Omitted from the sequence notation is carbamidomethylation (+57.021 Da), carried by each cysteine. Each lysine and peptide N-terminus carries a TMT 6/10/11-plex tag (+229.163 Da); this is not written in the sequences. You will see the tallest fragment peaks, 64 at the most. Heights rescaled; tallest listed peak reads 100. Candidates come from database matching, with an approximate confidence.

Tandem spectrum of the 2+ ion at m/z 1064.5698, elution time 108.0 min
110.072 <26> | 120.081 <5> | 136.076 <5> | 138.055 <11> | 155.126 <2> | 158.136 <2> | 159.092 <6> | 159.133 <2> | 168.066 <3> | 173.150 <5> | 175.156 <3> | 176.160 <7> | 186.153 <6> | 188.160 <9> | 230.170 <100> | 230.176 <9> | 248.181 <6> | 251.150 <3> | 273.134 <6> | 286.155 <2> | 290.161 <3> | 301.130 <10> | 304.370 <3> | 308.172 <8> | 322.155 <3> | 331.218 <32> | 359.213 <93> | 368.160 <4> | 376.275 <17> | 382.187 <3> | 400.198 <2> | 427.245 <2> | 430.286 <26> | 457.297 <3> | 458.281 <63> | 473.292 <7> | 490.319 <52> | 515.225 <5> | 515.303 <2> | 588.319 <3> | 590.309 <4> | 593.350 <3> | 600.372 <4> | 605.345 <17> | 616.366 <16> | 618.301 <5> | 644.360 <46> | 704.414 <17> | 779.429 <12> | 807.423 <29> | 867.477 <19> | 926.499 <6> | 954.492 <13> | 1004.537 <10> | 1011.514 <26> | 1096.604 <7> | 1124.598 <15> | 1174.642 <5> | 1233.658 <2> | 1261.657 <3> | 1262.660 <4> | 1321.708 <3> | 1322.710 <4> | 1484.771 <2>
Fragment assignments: 376.275 y1 +K; 490.319 y2 +N; 605.345 y3 +D; 704.414 y4 +V; 867.477 y5 +Y; 1004.537 y6 +H; 1174.642 y8 +GL; 1321.708 y9 +F; 1484.771 y10 +Y; 359.213 b1 +E; 458.281 b2 +V; 644.360 b3 +W; 807.423 b4 +Y; 954.492 b5 +F; 1011.514 b6 +G; 1124.598 b7 +L; 1261.657 b8 +H; 473.292 y2-NH3; 588.319 y3-NH3; 331.218 a1; 430.286 a2; 616.366 a3; 779.429 a4; 926.499 a5; 1096.604 a7; 1233.658 a8; 251.150 int(LH); 273.134 int(HY-CO); 286.155 int(VW); 301.130 int(HY); 308.172 int(GLH); 368.160 int(YFG); 400.198 int(HYV); 515.225 int(HYVD); 110.072 Imm-H; 120.081 Imm-F; 136.076 Imm-Y; 159.092 Imm-W; 230.170 tag ion; 1262.660 b8 isotope; 1322.710 y9 isotope
Putative peptide: EVWYFGLHYVDNK
Assignment confidence: 99%
Mods: only the fixed ones
Calculated monoisotopic mass: 2127.1195 Da
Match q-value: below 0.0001
Taxon: Homo sapiens
Precursor neutral mass: 2127.125 Da

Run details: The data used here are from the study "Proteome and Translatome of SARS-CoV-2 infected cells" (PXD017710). Sample origin: Homo sapiens. The digesting enzyme was trypsin. Fragmentation by HCD; spectra measured on Q Exactive HF.